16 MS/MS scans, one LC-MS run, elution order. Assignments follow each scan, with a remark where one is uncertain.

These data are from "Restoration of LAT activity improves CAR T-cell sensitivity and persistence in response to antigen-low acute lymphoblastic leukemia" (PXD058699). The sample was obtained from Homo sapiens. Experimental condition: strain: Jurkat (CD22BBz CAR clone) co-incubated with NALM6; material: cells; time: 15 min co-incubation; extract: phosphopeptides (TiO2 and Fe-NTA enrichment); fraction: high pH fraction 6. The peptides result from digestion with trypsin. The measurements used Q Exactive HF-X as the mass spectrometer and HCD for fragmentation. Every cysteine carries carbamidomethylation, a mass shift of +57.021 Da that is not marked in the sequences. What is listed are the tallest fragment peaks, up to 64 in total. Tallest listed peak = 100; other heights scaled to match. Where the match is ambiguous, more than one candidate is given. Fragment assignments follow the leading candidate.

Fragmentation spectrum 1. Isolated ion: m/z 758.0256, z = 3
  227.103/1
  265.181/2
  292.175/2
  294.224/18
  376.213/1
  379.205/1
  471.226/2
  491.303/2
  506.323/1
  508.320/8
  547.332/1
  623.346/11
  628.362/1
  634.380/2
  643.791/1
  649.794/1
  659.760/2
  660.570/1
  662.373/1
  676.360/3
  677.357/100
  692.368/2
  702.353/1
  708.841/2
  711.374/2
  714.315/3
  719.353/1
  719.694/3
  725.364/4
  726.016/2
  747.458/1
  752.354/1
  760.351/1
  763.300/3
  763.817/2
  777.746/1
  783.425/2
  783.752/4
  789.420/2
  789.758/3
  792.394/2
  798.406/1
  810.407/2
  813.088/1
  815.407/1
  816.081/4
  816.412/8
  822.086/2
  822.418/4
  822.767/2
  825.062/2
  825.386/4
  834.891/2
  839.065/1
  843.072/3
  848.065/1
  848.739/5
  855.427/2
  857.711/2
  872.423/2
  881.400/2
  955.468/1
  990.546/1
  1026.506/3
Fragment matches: y_2 at 265.181 | y_3-NH3 at 376.213 | b_6++ at 379.205 | b_8-H3PO4++ at 471.226 | b_4 at 491.303 | y_4 at 506.323 | b_5 at 628.362 | y_5 at 634.380 | b_11-H3PO4++ at 649.794 | b_12-H3PO4++ at 714.315 | p-H3PO4+++ at 725.364 | y_6 at 747.458 | p-NH3+++ at 752.354 | b_12++ at 763.300 | b_14-H3PO4++ at 834.891 | b_16-H3PO4++ at 955.468 | y_8 at 990.546
Suggested sequence: R(+6.02)VTQHES(+79.97)DNENEIQIQNK(+4.03) (90%)
Precursor error: +1.0 ppm | Bonds covered: 8 of 17

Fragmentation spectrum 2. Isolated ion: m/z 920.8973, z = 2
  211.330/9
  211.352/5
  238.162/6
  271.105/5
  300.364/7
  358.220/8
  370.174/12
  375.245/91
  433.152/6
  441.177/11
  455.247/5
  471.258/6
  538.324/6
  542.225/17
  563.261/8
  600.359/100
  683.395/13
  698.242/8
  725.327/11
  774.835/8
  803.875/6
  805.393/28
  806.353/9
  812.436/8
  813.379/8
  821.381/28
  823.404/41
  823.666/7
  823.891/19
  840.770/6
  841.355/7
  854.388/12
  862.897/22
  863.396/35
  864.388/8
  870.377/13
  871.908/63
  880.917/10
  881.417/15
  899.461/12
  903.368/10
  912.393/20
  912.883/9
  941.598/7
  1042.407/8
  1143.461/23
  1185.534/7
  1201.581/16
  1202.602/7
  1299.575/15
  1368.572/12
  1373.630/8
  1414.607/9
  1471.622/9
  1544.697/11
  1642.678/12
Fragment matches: y_3-NH3 at 358.220 | b_4 at 370.174 | y_3 at 375.245 | int PGNGD at 441.177 | b_6 at 542.225 | y_5 at 600.359 | y_6-H3PO4 at 683.395 | y_7-H3PO4 at 812.436 | y_17-H3PO4++ at 821.381 | y_17++ at 870.377 | p-H3PO4++ at 871.908 | p-NH3++ at 912.393 | b_12-H2O at 1042.407 | b_13-H3PO4 at 1143.461 | y_10 at 1185.534 | y_12 at 1299.575 | b_15-H3PO4 at 1368.572 | y_14-H3PO4 at 1373.630 | y_13 at 1414.607 | y_14 at 1471.622 | y_16-H3PO4 at 1544.697 | y_16 at 1642.678
Suggested sequence: TPGNGDGGSTSET(+79.97)PQPPR(+6.02) (90%); alternatively TPGNGDGGSTS(+79.97)ETPQPPR(+6.02) (5%)
Positional isomers that this scan does not fully resolve.
Precursor error: +3.7 ppm | Bonds covered: 8 of 17

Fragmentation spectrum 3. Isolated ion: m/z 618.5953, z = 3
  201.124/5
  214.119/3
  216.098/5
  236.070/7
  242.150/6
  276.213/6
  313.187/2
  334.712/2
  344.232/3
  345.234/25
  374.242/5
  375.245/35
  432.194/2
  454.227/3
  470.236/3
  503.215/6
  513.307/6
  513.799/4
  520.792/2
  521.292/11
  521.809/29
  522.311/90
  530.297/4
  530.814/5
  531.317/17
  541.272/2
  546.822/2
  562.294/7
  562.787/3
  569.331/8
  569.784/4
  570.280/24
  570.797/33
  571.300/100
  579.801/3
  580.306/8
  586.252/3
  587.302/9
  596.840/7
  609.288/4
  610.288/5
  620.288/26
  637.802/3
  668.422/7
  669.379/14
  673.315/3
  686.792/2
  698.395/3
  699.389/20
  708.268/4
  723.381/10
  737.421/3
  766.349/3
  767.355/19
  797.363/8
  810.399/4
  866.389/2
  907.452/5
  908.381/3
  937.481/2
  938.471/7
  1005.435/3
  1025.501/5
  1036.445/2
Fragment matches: b_3 at 242.150 | b_4 at 313.187 | y_9-H3PO4++ at 454.227 | y_9++ at 503.215 | y_5-NH3 at 570.280 | y_11-H3PO4++ at 586.252 | y_5 at 587.302 | y_14-H3PO4++ at 686.792 | y_8-H3PO4 at 810.399 | y_9-H3PO4 at 907.452 | y_8 at 908.381 | y_9 at 1005.435
Suggested sequence: VAAAAGSGPS(+79.97)PPGS(+79.97)PGHDR(+6.02) (80%); alternatively VAAAAGS(+79.97)GPSPPGS(+79.97)PGHDR(+6.02) (10%)
Positional isomers that this scan does not fully resolve.

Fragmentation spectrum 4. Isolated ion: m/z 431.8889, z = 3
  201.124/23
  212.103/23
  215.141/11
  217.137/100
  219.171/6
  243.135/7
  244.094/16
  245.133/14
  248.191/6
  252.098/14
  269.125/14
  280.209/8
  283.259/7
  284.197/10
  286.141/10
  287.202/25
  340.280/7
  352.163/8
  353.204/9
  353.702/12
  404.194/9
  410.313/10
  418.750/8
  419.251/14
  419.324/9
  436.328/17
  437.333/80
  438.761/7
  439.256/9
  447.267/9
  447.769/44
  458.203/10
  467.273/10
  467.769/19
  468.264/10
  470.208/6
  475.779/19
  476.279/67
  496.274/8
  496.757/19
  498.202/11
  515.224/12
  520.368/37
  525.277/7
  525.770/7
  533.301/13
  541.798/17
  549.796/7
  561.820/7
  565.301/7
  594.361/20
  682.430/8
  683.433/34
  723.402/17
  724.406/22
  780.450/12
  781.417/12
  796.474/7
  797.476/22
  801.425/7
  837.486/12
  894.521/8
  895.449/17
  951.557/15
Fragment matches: int PN at 212.103 | a_2 at 217.137 | y_4++ at 219.171 | b_2 at 245.133 | int GPN at 269.125 | y_2 at 283.259 | int PGK(+4.03) at 287.202 | y_3 at 340.280 | y_4-H2O at 419.324 | y_4 at 437.333 | y_8-H3PO4++ at 447.769 | y_9-H3PO4++ at 476.279 | y_8++ at 496.757 | y_5-H3PO4 at 520.368 | y_9++ at 525.277 | y_10-H3PO4++ at 541.798 | y_6-H3PO4 at 683.433 | y_6 at 781.417 | y_7-H3PO4 at 797.476 | y_8-H3PO4 at 894.521 | y_7 at 895.449 | y_9-H3PO4 at 951.557
Suggested sequence: IMGPNYT(+79.97)PGK(+4.03)K(+4.03) (99%)
Precursor error: +0.7 ppm | Bonds covered: 7 of 10

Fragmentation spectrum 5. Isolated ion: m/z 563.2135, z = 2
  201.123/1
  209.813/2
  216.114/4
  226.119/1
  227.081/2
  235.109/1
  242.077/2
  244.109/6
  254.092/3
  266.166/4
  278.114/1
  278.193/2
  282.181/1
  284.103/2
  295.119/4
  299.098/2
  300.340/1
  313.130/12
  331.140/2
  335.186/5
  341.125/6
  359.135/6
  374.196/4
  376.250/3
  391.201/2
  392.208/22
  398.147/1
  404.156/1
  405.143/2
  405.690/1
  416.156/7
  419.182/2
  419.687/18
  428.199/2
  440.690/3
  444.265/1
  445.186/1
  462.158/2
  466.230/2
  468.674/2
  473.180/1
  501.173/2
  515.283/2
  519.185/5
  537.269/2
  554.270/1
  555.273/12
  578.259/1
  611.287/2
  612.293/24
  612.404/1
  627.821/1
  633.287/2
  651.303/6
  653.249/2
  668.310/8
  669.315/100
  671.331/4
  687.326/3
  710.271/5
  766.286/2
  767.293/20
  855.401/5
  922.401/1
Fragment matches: int GW-CO at 216.114 | int GW at 244.109 | y_2 at 266.166 | int GGY at 278.114 | a_3 at 331.140 | y_3-H3PO4 at 335.186 | b_3-H2O at 341.125 | b_3 at 359.135 | y_4-H3PO4 at 392.208 | b_4-H2O at 398.147 | b_4 at 416.156 | y_8-H3PO4++ at 428.199 | a_5 at 445.186 | y_8-NH3++ at 468.674 | b_5 at 473.180 | y_5-H3PO4 at 555.273 | y_6-H3PO4 at 612.293 | y_5 at 653.249 | y_7-H3PO4 at 669.315 | y_6 at 710.271 | y_7 at 767.293 | y_8-H3PO4 at 855.401
Suggested sequence: DGWGGYGS(+79.97)DK(+4.03) (99%)
Precursor error: +1.0 ppm | Bonds covered: 4 of 9

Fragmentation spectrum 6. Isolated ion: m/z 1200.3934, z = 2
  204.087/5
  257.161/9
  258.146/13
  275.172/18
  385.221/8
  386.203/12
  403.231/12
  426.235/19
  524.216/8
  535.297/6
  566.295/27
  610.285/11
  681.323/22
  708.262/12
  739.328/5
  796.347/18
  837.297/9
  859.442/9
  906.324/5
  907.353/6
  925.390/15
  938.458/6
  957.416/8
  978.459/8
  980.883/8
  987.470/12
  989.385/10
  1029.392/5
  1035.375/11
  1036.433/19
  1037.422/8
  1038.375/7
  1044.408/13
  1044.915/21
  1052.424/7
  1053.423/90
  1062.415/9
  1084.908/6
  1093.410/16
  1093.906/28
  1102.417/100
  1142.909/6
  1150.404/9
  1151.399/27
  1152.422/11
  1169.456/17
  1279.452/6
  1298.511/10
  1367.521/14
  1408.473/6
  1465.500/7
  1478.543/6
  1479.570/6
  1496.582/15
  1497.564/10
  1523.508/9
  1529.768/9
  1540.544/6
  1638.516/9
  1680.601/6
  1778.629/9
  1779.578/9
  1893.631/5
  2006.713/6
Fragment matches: y_2-H2O at 257.161 | y_2-NH3 at 258.146 | y_2 at 275.172 | y_3-H2O at 385.221 | y_3-NH3 at 386.203 | y_3 at 403.231 | b_4-H3PO4 at 426.235 | b_4 at 524.216 | y_4 at 566.295 | y_5 at 681.323 | b_6-H3PO4 at 708.262 | y_6 at 796.347 | b_7-H3PO4 at 837.297 | y_7 at 925.390 | y_8-H2O at 1036.433 | y_8-NH3 at 1037.422 | p-H3PO4++ at 1151.399 | y_9-NH3 at 1152.422 | y_9 at 1169.456 | y_10 at 1298.511 | y_11-H3PO4 at 1367.521 | y_11 at 1465.500 | y_12-H3PO4 at 1496.582 | y_15-H3PO4 at 1893.631 | y_16-H3PO4 at 2006.713
Suggested sequence: KS(+79.97)LDS(+79.97)DES(+79.97)EDEEDDYQQK (90%)
Precursor error: +2.9 ppm | Bonds covered: 10 of 17

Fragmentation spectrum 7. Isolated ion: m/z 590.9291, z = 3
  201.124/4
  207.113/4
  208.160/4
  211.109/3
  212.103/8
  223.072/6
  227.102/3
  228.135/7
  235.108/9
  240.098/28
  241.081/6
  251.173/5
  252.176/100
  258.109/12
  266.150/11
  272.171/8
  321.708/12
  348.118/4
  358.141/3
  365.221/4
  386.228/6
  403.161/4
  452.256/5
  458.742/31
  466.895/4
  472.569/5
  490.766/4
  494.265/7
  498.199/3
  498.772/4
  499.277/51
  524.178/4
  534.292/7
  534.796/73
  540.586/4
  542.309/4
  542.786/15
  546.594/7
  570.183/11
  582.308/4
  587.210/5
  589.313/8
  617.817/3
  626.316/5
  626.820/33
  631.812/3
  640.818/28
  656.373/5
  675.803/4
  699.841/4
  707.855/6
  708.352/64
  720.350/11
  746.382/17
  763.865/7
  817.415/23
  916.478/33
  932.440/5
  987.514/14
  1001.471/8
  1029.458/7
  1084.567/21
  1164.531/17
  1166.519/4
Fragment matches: int PE at 227.102 | b_2-H2O at 240.098 | b_2-NH3 at 241.081 | y_2 at 252.176 | b_2 at 258.109 | y_5++ at 321.708 | y_6++ at 386.228 | b_3-H2O at 403.161 | y_8-NH3++ at 490.766 | y_8++ at 499.277 | y_9++ at 534.796 | y_11-H3PO4++ at 626.820 | y_11++ at 675.803 | y_12-H3PO4++ at 708.352 | int PEEIR(+6.02)D at 746.382
Suggested sequence: EQYS(+79.97)DAPEEIR(+6.02)DAR(+6.02) (99%)
Precursor error: -0.3 ppm | Bonds covered: 7 of 13

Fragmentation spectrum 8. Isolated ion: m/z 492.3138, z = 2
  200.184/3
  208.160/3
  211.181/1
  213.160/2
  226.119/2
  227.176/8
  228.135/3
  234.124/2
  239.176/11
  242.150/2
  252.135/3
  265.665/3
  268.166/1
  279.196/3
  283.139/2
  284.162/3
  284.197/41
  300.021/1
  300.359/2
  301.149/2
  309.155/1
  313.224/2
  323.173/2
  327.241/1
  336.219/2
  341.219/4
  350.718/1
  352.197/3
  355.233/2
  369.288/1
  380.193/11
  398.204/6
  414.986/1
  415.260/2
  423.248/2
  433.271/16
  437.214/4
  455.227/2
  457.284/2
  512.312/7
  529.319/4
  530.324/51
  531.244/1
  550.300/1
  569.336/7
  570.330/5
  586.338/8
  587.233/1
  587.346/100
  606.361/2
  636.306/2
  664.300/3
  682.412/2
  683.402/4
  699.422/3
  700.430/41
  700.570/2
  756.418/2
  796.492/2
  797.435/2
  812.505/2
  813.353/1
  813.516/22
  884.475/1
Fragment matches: y_2 at 208.160 | int VL at 213.160 | int PGA at 226.119 | int LL at 227.176 | int GPP at 252.135 | y_6++ at 265.665 | int LGP at 268.166 | y_3 at 279.196 | int PGAG at 283.139 | b_3 at 284.197 | int GPPG at 309.155 | int PPGA at 323.173 | y_4 at 336.219 | y_8++ at 350.718 | int PPGAG at 380.193 | y_5 at 433.271 | y_6 at 530.324 | y_7 at 587.346 | y_8-NH3 at 683.402 | y_8 at 700.430 | y_9-NH3 at 796.492 | y_9 at 813.516
Suggested sequence: AVLLGPPGAGK(+4.03) (99%)
Precursor error: +1.8 ppm | Bonds covered: 8 of 10

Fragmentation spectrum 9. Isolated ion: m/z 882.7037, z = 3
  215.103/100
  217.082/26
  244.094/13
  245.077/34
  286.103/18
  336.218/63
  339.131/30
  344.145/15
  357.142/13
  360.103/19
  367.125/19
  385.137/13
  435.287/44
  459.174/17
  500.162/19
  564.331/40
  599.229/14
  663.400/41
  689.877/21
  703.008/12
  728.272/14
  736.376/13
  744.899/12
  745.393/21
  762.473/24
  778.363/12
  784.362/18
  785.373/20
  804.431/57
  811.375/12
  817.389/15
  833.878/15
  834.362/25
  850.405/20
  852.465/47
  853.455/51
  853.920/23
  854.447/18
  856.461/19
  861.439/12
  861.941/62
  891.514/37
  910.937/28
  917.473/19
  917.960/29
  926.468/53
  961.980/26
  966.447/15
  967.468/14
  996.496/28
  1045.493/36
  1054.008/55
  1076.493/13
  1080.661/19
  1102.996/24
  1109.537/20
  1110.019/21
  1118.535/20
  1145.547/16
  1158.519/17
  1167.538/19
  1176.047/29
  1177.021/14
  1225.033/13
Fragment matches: b_2 at 215.103 | int DT at 217.082 | int DE at 245.077 | y_3 at 336.218 | b_3 at 344.145 | int DED at 360.103 | y_4 at 435.287 | b_4 at 459.174 | y_5 at 564.331 | b_6-H3PO4 at 599.229 | y_6 at 663.400 | y_13-H3PO4++ at 689.877 | b_7-H3PO4 at 728.272 | y_7 at 762.473 | y_15-H3PO4++ at 804.431 | y_16-H3PO4++ at 861.941 | y_8 at 891.514 | y_16++ at 910.937 | y_17-H3PO4++ at 926.468 | y_18-H3PO4++ at 961.980 | y_17-H2O++ at 966.447 | y_19-H3PO4++ at 1045.493 | y_10 at 1080.661 | y_20-H3PO4++ at 1102.996 | y_21-H3PO4++ at 1167.538 | y_22-H3PO4++ at 1225.033
Suggested sequence: VDEDS(+79.97)AEDTQS(+79.97)NDGK(+4.03)EVVEVGQK(+4.03) (90%); alternatively VDEDS(+79.97)AEDT(+79.97)QSNDGK(+4.03)EVVEVGQK(+4.03) (5%)
Positional isomers that this scan does not fully resolve.
Precursor error: +0.8 ppm | Bonds covered: 11 of 22

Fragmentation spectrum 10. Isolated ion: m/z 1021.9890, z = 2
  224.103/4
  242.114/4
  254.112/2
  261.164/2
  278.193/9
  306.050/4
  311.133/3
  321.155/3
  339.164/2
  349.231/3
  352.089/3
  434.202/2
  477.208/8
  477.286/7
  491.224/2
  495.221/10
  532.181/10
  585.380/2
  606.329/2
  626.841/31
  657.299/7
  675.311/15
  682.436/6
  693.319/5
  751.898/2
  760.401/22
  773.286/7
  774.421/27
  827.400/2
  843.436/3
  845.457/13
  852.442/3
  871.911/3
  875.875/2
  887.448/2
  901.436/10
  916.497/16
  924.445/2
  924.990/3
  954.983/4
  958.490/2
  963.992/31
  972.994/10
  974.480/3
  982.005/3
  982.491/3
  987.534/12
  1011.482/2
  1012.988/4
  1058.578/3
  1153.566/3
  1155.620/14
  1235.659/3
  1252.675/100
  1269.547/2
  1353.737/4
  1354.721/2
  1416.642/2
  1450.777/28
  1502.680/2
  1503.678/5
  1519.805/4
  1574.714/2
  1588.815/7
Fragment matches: b_3-H2O at 224.103 | b_3 at 242.114 | y_2-NH3 at 261.164 | y_2 at 278.193 | b_4-H2O at 321.155 | b_4 at 339.164 | y_3 at 349.231 | int PSS(+79.97) at 352.089 | y_4 at 477.286 | b_6-H3PO4 at 495.221 | y_5 at 606.329 | y_13++ at 626.841 | b_8-H3PO4 at 693.319 | y_16-H3PO4++ at 760.401 | b_8-H2O at 773.286 | y_7 at 774.421 | y_8 at 845.457 | y_18-H3PO4++ at 852.442 | y_18++ at 901.436 | y_9 at 916.497 | p-H3PO4++ at 972.994 | y_10 at 987.534 | p-H2O++ at 1012.988 | y_11 at 1058.578 | y_12 at 1155.620 | y_13-NH3 at 1235.659 | y_13 at 1252.675 | b_14 at 1269.547 | y_14 at 1353.737 | y_15 at 1450.777 | y_16-H3PO4 at 1519.805
Suggested sequence: GPSPSS(+79.97)PTPPAAAAPAEQAPR(+6.02) (95%)
Precursor error: +3.4 ppm | Bonds covered: 15 of 20

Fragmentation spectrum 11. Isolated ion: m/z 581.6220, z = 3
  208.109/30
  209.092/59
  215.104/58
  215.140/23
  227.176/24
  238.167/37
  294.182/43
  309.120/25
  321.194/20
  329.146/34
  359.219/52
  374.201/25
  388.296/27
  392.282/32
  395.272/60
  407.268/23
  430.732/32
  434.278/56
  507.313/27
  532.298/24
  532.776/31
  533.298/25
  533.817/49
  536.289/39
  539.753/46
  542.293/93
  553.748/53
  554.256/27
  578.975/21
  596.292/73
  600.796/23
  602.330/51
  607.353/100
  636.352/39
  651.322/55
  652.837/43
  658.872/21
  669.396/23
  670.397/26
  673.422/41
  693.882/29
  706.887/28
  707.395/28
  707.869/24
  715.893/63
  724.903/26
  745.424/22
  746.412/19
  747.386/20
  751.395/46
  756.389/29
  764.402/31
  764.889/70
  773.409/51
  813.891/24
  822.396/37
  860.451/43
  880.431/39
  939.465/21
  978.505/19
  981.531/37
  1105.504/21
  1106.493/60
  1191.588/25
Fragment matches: b_2 at 215.104 | b_3 at 329.146 | y_3 at 395.272 | y_9++ at 600.796 | y_10-H3PO4++ at 602.330 | y_5 at 607.353 | y_10++ at 651.322 | y_11-H3PO4++ at 658.872 | y_11++ at 707.869 | y_12-H3PO4++ at 715.893 | y_12++ at 764.889 | y_13-H3PO4++ at 773.409 | y_13-NH3++ at 813.891 | y_13++ at 822.396
Suggested sequence: VDNLTYR(+6.02)TS(+79.97)PDTLR(+6.02) (90%); alternatively VDNLTYR(+6.02)T(+79.97)SPDTLR(+6.02) (5%)
Positional isomers that this scan does not fully resolve.
Precursor error: +0.2 ppm | Bonds covered: 7 of 13

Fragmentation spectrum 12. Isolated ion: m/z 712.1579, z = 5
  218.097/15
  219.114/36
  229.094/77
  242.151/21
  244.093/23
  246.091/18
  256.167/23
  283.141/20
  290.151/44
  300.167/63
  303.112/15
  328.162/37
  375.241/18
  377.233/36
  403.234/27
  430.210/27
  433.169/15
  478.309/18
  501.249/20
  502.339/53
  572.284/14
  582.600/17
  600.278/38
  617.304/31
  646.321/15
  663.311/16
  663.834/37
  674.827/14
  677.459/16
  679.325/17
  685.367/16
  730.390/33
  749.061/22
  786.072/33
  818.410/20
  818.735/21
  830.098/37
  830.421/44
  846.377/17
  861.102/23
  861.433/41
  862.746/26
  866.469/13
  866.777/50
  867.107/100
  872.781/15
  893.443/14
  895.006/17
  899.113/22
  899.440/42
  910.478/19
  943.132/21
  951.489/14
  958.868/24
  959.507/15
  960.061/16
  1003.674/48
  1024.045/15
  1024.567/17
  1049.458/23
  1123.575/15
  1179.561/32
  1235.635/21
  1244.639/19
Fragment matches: b_3 at 229.094 | int AAL at 256.167 | int FAA at 290.151 | a_4 at 300.167 | b_4 at 328.162 | y_3 at 377.233 | int FAAL at 403.234 | y_9++ at 502.339 | b_7-NH3 at 600.278 | b_7 at 617.304 | b_8 at 730.390 | y_21+++ at 862.746 | y_15++ at 895.006 | y_23+++ at 943.132 | y_9 at 1003.674 | y_17++ at 1024.045 | y_21-H3PO4++ at 1244.639
Suggested sequence: GGNVFAALIQDQS(+79.97)EEEEEEEK(+4.03)HPPK(+4.03)PAK(+4.03)PEK(+4.03) (90%)
Precursor error: +2.0 ppm | Bonds covered: 9 of 30

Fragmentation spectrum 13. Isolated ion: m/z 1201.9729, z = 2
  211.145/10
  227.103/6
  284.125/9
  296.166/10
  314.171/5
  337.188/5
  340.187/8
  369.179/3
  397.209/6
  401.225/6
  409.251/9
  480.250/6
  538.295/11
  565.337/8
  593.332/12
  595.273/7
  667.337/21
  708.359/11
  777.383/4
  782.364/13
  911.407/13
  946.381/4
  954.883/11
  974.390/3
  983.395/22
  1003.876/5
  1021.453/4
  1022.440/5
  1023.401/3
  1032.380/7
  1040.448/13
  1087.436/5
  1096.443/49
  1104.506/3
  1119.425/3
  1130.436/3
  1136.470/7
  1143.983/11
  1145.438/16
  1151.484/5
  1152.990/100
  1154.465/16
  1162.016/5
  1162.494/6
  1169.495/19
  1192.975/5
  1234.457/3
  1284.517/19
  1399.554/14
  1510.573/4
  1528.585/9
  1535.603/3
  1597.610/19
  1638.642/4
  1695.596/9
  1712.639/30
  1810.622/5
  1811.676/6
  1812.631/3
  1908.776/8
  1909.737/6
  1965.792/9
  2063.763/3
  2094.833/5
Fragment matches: b_2 at 211.145 | int PE at 227.103 | int PEG at 284.125 | y_2 at 296.166 | b_3 at 340.187 | int GPVD at 369.179 | b_4 at 397.209 | y_3 at 409.251 | int PEGPV at 480.250 | y_4 at 538.295 | a_6 at 565.337 | b_6 at 593.332 | int PEGPVD at 595.273 | y_5 at 667.337 | b_7 at 708.359 | b_8-H3PO4 at 777.383 | y_6 at 782.364 | y_7 at 911.407 | y_16-H3PO4++ at 954.883 | y_17-H3PO4++ at 983.395 | y_16++ at 1003.876 | b_10-H3PO4 at 1021.453 | y_8-H2O at 1022.440 | y_17++ at 1032.380 | y_8 at 1040.448 | y_19-H3PO4++ at 1096.443 | b_10 at 1119.425 | b_11-H3PO4 at 1136.470 | y_19++ at 1145.438 | y_9-H2O at 1151.484 | p-H3PO4++ at 1152.990 | y_9 at 1169.495 | p-H2O++ at 1192.975 | b_11 at 1234.457 | y_10 at 1284.517 | y_11 at 1399.554 | y_12-H2O at 1510.573 | y_12 at 1528.585 | y_13-H3PO4 at 1597.610 | b_15-H3PO4 at 1638.642 | y_13 at 1695.596 | y_14-H3PO4 at 1712.639 | y_14 at 1810.622 | y_16-H3PO4 at 1908.776 | y_17-H3PO4 at 1965.792 | y_17 at 2063.763 | y_18-H3PO4 at 2094.833
Suggested sequence: LPEGPVDS(+79.97)EDDEEEDEEIDR(+6.02) (99%)
Precursor error: +1.9 ppm | Bonds covered: 17 of 19

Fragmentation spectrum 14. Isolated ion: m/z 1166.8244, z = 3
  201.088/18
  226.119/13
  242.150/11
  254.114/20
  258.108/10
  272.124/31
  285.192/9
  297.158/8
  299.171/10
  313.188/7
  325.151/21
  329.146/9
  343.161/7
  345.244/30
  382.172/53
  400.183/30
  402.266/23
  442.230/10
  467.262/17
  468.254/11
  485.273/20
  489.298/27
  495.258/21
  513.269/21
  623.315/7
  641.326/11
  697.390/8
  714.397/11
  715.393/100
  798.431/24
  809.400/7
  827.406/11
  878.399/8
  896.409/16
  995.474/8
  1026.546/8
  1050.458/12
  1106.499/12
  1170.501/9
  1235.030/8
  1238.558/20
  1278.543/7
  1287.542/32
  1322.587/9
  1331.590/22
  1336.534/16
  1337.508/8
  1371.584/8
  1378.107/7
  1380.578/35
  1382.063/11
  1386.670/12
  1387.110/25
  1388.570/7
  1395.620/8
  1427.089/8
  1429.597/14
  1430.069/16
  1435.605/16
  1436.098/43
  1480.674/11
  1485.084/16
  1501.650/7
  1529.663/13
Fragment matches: b_2 at 201.088 | int IQ at 242.150 | b_3-H2O at 254.114 | b_3 at 272.124 | int GIQ at 299.171 | int AAGI at 313.188 | b_4-H2O at 325.151 | b_4 at 343.161 | y_3 at 345.244 | b_5-H2O at 382.172 | b_5 at 400.183 | y_4 at 402.266 | a_6 at 485.273 | y_5 at 489.298 | b_6-H2O at 495.258 | b_6 at 513.269 | b_7-H2O at 623.315 | b_7 at 641.326 | y_7-H2O at 697.390 | y_7 at 715.393 | y_8-H3PO4 at 798.431 | b_8-H2O at 809.400 | b_8 at 827.406 | y_8-H2O at 878.399 | y_8 at 896.409 | y_9 at 995.474 | y_10-H3PO4 at 1026.546 | y_18-H3PO4++ at 1050.458 | y_10-H2O at 1106.499 | y_22-H3PO4++ at 1287.542 | y_22++ at 1336.534 | y_23-H3PO4++ at 1380.578 | y_24-NH3++ at 1485.084 | y_26-H3PO4++ at 1529.663
Suggested sequence: EAAAGIQWSEEET(+79.97)EDEEEEK(+4.03)EVT(+79.97)PESGPPK(+4.03) (85%); alternatively EAAAGIQWS(+79.97)EEETEDEEEEK(+4.03)EVT(+79.97)PESGPPK(+4.03) (10%)
Positional isomers that this scan does not fully resolve.
Precursor error: +2.9 ppm | Bonds covered: 13 of 29

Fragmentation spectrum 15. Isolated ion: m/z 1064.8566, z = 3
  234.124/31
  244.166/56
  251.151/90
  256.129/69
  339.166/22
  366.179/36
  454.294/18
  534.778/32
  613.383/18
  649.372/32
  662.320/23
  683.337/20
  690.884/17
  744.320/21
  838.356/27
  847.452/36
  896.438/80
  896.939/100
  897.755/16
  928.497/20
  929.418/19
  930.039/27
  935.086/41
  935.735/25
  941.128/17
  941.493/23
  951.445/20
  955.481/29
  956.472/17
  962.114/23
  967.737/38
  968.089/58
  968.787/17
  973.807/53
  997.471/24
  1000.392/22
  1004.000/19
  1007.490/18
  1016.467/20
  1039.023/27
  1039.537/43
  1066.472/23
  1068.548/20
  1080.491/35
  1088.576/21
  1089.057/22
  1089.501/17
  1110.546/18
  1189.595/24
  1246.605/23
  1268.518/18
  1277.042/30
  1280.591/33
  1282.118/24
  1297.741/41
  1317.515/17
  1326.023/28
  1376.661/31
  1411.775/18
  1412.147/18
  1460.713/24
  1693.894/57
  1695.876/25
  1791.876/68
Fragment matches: b_3-H2O at 256.129 | y_4 at 454.294 | y_11++ at 649.372 | b_8-H2O at 683.337 | y_12-H3PO4++ at 690.884 | y_15-H3PO4++ at 847.452 | y_15++ at 896.438 | y_15++ M+1 at 896.939 | y_8 at 955.481 | y_18++ at 1039.023 | y_19++ at 1088.576 | b_22-H2O++ at 1110.546 | y_21++ at 1189.595 | y_22++ at 1246.605 | y_23++ at 1282.118 | y_11 at 1297.741 | y_12-H2O at 1460.713 | y_15-H3PO4 at 1693.894 | y_15 at 1791.876
Suggested sequence: ATTPASTANSDVATIPTDT(+79.97)PLK(+4.03)EENEGFVK(+4.03) (85%); alternatively anything else (15%)
Precursor error: +3.7 ppm | Bonds covered: 9 of 29

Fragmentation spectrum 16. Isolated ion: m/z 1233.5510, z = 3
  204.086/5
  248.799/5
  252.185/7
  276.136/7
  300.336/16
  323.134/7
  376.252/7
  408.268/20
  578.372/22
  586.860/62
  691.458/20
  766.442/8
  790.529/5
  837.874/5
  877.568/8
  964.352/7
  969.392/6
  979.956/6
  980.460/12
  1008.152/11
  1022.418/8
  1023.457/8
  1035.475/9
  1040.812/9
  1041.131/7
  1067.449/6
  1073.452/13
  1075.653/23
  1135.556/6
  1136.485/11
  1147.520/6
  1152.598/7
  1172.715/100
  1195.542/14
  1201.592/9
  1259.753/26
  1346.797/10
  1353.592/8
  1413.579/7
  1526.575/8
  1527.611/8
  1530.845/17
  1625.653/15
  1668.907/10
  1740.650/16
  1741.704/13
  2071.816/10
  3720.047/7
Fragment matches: b_2 at 276.136 | y_4 at 408.268 | y_6 at 578.372 | y_12++ at 586.860 | y_7 at 691.458 | y_8 at 790.529 | y_9 at 877.568 | b_8 at 1022.418 | y_11 at 1075.653 | y_23-NH3++ at 1135.556 | y_12 at 1172.715 | y_13 at 1259.753 | y_14 at 1346.797 | b_12 at 1526.575 | y_16 at 1530.845 | b_13 at 1625.653 | b_14 at 1740.650
Suggested sequence: FQTEYSEHCETNVDSSSS(+79.97)PSSSPPTSVLGLGGLR(+6.02) (55%); alternatively FQTEYSEHCETNVDSS(+79.97)SSPSSSPPTSVLGLGGLR(+6.02) (15%); alternatively FQTEYSEHCETNVDS(+79.97)SSSPSSSPPTSVLGLGGLR(+6.02) (10%); alternatively FQTEYSEHCETNVDSSS(+79.97)SPSSSPPTSVLGLGGLR(+6.02) (10%)
Positional isomers that this scan does not fully resolve.